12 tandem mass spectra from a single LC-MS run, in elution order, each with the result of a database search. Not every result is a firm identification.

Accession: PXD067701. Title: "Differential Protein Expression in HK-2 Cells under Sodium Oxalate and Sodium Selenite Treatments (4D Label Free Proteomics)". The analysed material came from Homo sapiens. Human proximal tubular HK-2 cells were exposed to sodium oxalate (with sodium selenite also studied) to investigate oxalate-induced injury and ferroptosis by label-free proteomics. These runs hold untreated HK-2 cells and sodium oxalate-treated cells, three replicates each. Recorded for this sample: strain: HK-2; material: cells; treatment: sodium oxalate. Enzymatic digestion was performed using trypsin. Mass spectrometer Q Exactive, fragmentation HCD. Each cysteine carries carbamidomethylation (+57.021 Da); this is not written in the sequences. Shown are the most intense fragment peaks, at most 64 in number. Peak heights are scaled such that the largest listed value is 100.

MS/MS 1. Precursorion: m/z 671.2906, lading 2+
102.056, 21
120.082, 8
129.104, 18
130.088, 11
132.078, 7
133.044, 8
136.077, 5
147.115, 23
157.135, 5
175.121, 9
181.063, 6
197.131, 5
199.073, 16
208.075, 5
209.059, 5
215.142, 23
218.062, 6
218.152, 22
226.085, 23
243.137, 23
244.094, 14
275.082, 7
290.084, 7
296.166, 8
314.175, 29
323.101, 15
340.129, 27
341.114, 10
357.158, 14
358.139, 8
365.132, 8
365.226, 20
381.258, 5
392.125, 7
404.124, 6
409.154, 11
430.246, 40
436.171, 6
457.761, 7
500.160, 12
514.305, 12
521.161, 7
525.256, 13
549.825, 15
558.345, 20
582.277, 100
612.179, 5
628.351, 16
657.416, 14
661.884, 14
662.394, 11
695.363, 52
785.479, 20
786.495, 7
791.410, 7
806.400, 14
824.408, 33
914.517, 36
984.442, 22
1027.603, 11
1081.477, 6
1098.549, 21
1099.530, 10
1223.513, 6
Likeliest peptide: ENNCEIGCFAK
Estimated probability: 99%
Mods: only the fixed ones | Share of listed intensity explained: 55% | Bond coverage: 9 of 10 | Observed mass: 1340.567 Da | Residues whose order the peaks leave open: E1-N2
Peak labels: 582.28: y5, 695.36: y6, 824.41: y7, 340.13: b3-H2O, 147.12: y1, 243.14: internal EI, 226.09: b2-H2O, 215.14: internal EI-CO, 218.15: y2, 984.44: y8, 102.06: a1, 365.23: y3, 129.10: y1-H2O, 244.09: b2, 806.40: y7-H2O, 525.26: y4, 500.16: b4-H2O, 130.09: y1-NH3, 341.11: b3-NH3, 120.08: imm F, 365.13: internal GCF, 358.14: b3, 133.04: imm C(cam), 290.08: internal CE, 275.08: internal NC, 218.06: internal GC, 436.17: internal GCFA

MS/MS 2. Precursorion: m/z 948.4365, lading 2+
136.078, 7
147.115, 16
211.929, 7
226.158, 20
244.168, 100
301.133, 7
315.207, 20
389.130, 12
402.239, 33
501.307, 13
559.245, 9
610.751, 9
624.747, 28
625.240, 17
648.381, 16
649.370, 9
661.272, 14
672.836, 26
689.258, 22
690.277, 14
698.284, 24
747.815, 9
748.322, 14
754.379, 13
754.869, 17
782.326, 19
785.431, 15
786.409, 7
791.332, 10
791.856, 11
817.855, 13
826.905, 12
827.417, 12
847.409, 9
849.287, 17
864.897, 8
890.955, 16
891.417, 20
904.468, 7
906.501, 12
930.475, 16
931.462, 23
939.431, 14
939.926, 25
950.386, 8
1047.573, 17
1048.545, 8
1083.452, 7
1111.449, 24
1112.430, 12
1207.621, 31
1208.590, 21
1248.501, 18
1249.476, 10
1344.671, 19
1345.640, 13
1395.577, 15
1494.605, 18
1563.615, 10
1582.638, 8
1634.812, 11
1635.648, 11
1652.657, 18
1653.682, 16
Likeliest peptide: DSGEYHCVYHFVSAPK
Estimated probability: 99%
Mods: only the fixed ones | Share of listed intensity explained: 65% | Bond coverage: 12 of 15 | Observed mass: 1894.858 Da | Residues whose order the peaks leave open: D1-S2, G3-E4, V8-Y9
Peak labels: 244.17: y2, 402.24: y4, 1207.62: y10, 624.75: b10^2+, 672.84: y11^2+, 939.93: precursor-NH3^2+, 698.28: b11^2+, 931.46: y8-NH3, 689.26: b6, 315.21: y3, 226.16: y2-H2O, 1344.67: y11, 782.33: b13-H2O^2+, 1494.61: b12, 1248.50: b10, 849.29: b7, 1047.57: y9, 648.38: y6, 147.12: y1, 930.48: y8-H2O, 785.43: y7, 1395.58: b11, 748.32: b12^2+ isotope, 939.43: precursor-H2O^2+, 501.31: y5, 754.38: y12^2+, 817.86: b14-H2O^2+, 389.13: b4, 1563.62: b13-H2O, 791.33: b13^2+, 747.82: b12^2+, 847.41: y14^2+, 301.13: internal YH, 136.08: imm Y

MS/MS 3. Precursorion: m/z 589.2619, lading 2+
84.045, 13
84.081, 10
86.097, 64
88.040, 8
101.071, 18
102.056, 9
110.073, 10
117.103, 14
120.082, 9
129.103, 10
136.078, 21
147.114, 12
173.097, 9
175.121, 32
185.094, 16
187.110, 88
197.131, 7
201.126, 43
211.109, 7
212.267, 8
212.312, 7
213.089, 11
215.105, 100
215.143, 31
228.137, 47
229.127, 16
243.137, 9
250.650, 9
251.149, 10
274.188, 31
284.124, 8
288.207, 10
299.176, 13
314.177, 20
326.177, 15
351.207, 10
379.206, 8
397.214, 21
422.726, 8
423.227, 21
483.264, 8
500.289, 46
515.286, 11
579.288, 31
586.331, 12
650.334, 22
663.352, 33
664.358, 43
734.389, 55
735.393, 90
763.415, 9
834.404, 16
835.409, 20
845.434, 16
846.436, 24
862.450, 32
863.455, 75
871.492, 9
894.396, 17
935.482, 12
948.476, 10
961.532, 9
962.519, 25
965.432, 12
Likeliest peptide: DPAGYYCGFK
Estimated probability: 40%
Observed mass: 1176.509 Da
Peak labels: 136.08: imm Y, 894.40: y7, 185.09: a2, 965.43: y8, 147.11: y1, 213.09: b2, 129.10: y1-H2O, 351.21: y3, 84.08: imm K-NH3, 120.08: imm F, 88.04: a1, 284.12: b3

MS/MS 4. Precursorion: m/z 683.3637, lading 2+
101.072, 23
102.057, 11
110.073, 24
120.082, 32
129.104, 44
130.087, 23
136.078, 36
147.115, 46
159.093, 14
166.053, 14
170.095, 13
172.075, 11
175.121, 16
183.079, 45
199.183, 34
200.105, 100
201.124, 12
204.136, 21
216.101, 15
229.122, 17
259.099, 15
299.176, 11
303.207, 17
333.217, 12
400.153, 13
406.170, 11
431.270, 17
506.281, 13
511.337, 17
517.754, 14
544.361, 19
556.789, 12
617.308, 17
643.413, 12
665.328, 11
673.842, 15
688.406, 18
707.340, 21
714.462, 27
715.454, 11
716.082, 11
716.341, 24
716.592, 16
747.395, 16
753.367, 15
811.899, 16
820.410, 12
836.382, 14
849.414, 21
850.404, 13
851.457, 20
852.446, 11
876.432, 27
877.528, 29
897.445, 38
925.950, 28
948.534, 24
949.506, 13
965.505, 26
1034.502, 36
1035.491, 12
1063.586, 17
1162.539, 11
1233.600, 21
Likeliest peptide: GGTSDAYAVIQVGK
Estimated probability: 99%
Mods: none | Share of listed intensity explained: 27% | Bond coverage: 10 of 13 | Observed mass: 1364.713 Da | Residues whose order the peaks leave open: G1-T3, D5-A6
Peak labels: 147.12: y1, 129.10: y1-H2O, 136.08: imm Y, 877.53: y8, 714.46: y7, 130.09: y1-NH3, 101.07: imm Q, 204.14: y2, 544.36: y5, 303.21: y3, 1063.59: y10, 431.27: y4, 216.10: b3, 400.15: b5-H2O, 643.41: y6

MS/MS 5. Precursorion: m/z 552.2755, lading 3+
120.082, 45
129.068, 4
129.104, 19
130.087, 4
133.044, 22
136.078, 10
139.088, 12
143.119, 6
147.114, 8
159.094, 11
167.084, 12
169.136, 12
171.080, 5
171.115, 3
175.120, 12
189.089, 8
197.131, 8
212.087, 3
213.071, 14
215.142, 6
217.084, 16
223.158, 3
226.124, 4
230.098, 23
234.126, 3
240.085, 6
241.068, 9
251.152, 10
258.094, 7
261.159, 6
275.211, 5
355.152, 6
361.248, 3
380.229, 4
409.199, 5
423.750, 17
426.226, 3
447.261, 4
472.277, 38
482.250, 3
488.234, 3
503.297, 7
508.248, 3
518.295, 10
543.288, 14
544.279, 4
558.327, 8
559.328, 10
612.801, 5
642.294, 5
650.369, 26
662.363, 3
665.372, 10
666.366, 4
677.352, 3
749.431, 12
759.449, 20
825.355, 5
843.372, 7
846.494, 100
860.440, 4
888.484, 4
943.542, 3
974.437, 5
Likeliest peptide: LHFDENSFFAGDKK
Estimated probability: 98%
Mods: none | Share of listed intensity explained: 20% | Bond coverage: 8 of 13 | Observed mass: 1653.805 Da | Residues whose order the peaks leave open: L1-H2, F3-E5, N6-S7, G11-D12
Peak labels: 120.08: imm F, 129.10: y1-H2O, 665.37: y6, 251.15: b2, 518.30: y5, 147.11: y1, 843.37: b7, 642.29: b5, 275.21: y2, 825.36: b7-H2O, 130.09: y1-NH3, 447.26: y4, 223.16: a2

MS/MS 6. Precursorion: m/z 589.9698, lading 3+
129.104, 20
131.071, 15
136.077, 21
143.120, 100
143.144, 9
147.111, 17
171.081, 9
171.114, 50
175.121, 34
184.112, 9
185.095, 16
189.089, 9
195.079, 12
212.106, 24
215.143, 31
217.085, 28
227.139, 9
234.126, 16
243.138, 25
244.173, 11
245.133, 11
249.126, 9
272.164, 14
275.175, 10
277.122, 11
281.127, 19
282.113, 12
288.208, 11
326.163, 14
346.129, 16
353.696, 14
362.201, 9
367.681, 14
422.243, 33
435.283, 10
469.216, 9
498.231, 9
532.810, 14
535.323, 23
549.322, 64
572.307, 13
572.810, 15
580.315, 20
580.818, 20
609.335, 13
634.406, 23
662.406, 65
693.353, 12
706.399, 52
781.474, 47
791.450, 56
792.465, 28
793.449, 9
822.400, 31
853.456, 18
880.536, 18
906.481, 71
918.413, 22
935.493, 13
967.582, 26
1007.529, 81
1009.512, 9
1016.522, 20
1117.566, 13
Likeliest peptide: PDSTLHTYFPSFLSR
Estimated probability: 85%
Mods: none | Share of listed intensity explained: 17% | Bond coverage: 6 of 14 | Observed mass: 1766.888 Da | Residues whose order the peaks leave open: P1-H6, S11-S14
Peak labels: 706.40: y6, 175.12: y1, 136.08: imm Y, 1016.52: y8, 853.46: y7, 185.10: a2, 367.68: b7-H2O^2+, 353.70: y6^2+, 326.16: b6^2+, 609.34: y5, 1117.57: y9, 195.08: b2-H2O, 282.11: b3-H2O

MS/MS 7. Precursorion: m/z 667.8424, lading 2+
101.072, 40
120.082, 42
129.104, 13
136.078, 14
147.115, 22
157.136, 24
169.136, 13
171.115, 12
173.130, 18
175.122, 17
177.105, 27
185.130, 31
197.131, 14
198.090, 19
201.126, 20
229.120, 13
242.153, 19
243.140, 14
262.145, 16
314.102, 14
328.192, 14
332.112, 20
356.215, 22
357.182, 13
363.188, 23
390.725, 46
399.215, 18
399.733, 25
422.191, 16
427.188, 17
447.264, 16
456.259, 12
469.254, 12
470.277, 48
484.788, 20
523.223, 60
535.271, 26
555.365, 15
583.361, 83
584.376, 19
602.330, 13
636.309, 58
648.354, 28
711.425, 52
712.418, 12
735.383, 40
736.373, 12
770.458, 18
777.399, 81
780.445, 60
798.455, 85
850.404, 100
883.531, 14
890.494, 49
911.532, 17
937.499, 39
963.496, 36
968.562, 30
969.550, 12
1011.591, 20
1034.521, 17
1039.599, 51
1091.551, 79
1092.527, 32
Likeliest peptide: EDSLIEIICSR
Estimated probability: 90%
Mods: only the fixed ones | Share of listed intensity explained: 14% | Bond coverage: 7 of 10 | Observed mass: 1333.670 Da | Residues whose order the peaks leave open: E1-S3, C9-S10
Peak labels: 777.40: y6, 890.49: y7, 648.35: y5, 535.27: y4, 332.11: b3, 175.12: y1, 427.19: b4-H2O, 422.19: y3, 314.10: b3-H2O

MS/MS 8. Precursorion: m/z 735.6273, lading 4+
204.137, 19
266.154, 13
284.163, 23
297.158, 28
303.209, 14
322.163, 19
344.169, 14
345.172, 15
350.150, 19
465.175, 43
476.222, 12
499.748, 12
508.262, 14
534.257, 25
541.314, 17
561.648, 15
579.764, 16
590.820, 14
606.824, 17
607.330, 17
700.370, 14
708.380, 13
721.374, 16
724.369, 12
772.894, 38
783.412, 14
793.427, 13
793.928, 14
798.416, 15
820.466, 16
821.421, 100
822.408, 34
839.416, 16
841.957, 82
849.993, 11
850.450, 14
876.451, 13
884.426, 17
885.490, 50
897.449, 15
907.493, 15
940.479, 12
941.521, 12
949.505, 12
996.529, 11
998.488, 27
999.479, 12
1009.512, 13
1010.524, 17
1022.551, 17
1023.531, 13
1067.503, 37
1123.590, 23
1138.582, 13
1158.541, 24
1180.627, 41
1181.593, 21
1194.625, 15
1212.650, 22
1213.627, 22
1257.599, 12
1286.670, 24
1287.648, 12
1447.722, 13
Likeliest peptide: AGGAVHIDYNCVPSVIYTHPEVAWVGK
Estimated probability: 90%
Mods: only the fixed ones | Share of listed intensity explained: 38% | Bond coverage: 13 of 26 | Observed mass: 2938.480 Da | Residues whose order the peaks leave open: A1-D8, S14-V15, P20-W24, G26-K27
Peak labels: 841.96: y15^2+, 885.49: y8, 1067.50: b20-H2O^2+, 998.49: b10, 1158.54: y20-H2O^2+, 1286.67: y11, 284.16: internal VPS, 1123.59: y10, 1181.59: b22-H2O^2+, 204.14: y2, 884.43: b9, 1022.55: y9, 579.76: b11^2+, 721.37: b8, 561.65: y15^3+, 793.93: y14^2+ isotope, 700.37: y12^2+, 303.21: y3, 266.15: internal VPS-H2O, 793.43: y14^2+, 1257.60: b12, 499.75: b10^2+

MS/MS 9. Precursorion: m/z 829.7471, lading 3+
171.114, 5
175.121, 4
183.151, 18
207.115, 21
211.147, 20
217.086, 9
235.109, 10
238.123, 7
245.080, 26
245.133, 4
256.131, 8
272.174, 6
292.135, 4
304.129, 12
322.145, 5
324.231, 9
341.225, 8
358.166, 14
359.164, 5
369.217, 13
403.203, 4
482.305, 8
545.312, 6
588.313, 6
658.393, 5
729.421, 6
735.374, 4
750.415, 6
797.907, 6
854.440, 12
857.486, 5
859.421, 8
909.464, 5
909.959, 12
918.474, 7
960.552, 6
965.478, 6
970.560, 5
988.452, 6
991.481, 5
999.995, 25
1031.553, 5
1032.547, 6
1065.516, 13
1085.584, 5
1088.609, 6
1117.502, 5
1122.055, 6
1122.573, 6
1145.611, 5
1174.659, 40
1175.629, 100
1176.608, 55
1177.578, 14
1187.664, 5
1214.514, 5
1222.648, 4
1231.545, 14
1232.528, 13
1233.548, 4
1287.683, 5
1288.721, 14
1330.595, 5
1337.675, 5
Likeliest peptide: N(+0.98)ELMYQLEQDHDLQAILQER
Estimated probability: 95%
Mods: deamidation on N1 | Share of listed intensity explained: 29% | Bond coverage: 15 of 19 | Observed mass: 2486.219 Da | Residues whose order the peaks leave open: N1-E2, E8-Q9, L17-E19
Peak labels: 245.08: b2, 1000.00: y16^2+, 1177.58: y19-H2O^2+, 358.17: b3, 1065.52: y17^2+, 909.96: y15-NH3^2+, 854.44: y14^2+, 217.09: a2, 918.47: y15^2+, 729.42: y6, 545.31: y4, 1122.06: y18^2+, 797.91: y13^2+, 857.49: y7, 1337.68: y11, 970.56: y8, 991.48: y16-NH3^2+, 1085.58: y9, 909.46: y15-H2O^2+, 658.39: y5, 175.12: y1, 1222.65: y10

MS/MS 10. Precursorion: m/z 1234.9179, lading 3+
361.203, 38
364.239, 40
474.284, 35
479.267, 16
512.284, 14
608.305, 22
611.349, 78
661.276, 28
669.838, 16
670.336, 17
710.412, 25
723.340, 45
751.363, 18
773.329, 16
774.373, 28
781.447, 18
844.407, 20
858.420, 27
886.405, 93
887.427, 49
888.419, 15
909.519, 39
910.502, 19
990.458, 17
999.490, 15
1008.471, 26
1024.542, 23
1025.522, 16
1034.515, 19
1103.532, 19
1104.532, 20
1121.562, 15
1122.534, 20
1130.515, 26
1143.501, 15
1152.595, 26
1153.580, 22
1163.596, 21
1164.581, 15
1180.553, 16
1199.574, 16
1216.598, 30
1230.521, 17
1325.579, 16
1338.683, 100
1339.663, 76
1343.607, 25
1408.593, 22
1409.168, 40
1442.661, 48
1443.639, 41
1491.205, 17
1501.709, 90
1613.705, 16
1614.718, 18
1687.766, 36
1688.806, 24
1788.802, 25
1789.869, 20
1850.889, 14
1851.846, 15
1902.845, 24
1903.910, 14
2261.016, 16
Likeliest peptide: LHLDEDYPCSLVGN(+0.98)WNTWYGEQDQAVHLWR
Estimated probability: 65%
Other contenders: LHLDEDYPCSLVGNWN(+0.98)TWYGEQDQAVHLWR (20%)
Observed mass: 3701.732 Da
Peak labels, assuming the first: 1338.68: y11, 886.41: b7, 1501.71: y12, 611.35: y4, 1442.66: b12, 723.34: b6, 364.24: b3, 1409.17: y23^2+, 909.52: y7, 361.20: y2, 1687.77: y13, 474.28: y3, 1152.60: y9, 710.41: y5, 1343.61: b11, 1024.54: y8, 608.31: b5, 844.41: y13^2+, 781.45: y6, 751.36: y12^2+, 1614.72: b14, 1230.52: b10, 670.34: y11^2+ isotope, 669.84: y11^2+, 1325.58: b11-H2O, 1180.55: y19^2+, 479.27: b4, 2261.02: y18, 1143.50: b9, 1851.85: precursor^2+

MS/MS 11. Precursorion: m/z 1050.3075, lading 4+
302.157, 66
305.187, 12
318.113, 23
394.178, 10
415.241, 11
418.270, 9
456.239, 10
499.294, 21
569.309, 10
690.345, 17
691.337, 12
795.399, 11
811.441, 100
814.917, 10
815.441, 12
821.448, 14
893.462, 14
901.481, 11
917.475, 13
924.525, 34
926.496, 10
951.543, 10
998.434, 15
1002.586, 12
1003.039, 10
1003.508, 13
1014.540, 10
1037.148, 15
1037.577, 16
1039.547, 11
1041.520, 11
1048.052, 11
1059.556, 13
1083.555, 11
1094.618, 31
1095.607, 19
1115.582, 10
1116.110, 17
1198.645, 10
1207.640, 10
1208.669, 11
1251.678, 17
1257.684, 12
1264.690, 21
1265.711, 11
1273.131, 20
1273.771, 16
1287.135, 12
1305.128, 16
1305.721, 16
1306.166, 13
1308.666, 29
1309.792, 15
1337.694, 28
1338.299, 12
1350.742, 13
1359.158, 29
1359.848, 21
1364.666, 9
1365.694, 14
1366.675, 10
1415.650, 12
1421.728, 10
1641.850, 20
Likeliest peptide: SGPSTPHVNFLLDSHPVSPEVIVEHTLNQN(+0.98)GYTLVITGK
Estimated probability: 35%
Other contenders: SGPSTPHVNFLLDSHPVSPEVIVEHTLN(+0.98)QNGYTLVITGK (10%)
Observed mass: 4197.201 Da
Peak labels, assuming the first: 1308.67: y12, 1337.69: a13, 1641.85: y15-H2O, 1365.69: b13, 893.46: b17^2+, 821.45: y15-H2O^2+, 305.19: y3, 1041.52: b20-NH3^2+, 795.40: b15^2+, 1198.65: y22-NH3^2+, 951.54: y9, 418.27: y4

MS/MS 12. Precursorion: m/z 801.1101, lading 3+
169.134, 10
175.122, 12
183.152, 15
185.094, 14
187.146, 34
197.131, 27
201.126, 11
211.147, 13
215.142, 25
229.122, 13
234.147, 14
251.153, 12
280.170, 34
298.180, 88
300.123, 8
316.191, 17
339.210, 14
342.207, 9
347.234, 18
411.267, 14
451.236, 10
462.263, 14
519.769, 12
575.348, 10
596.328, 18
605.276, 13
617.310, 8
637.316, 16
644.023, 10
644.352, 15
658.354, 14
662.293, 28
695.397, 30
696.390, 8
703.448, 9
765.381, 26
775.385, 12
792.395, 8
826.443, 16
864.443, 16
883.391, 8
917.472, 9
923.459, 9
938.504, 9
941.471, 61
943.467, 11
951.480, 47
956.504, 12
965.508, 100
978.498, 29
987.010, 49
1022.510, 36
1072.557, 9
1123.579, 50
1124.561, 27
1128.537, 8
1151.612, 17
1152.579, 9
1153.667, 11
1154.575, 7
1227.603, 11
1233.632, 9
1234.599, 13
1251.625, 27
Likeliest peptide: unknown
Observed mass: 2400.308 Da